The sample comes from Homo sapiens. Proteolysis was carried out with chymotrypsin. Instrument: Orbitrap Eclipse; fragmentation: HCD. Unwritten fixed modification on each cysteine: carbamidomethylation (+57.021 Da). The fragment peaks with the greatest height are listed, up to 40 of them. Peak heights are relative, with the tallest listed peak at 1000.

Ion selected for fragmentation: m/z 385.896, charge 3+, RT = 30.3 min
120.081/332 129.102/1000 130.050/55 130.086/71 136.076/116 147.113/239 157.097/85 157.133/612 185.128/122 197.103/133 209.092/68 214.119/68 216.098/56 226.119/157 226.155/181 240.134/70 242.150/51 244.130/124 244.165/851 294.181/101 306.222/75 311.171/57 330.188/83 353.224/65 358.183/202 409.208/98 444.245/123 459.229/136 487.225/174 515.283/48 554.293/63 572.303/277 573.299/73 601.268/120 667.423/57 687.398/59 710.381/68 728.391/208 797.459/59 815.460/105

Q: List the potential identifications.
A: ALGVGASIKDPK [99%]

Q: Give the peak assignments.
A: y1-H2O = 129.10, y1-NH3 = 130.09, y1 = 147.11, a2 = 157.13, b2 = 185.13, internal-GVG = 214.12, internal-GAS = 216.10, y2-H2O = 226.16, b3 = 242.15, y2 = 244.17, internal-SIKD = 444.25, y6 = 687.40, y8 = 815.46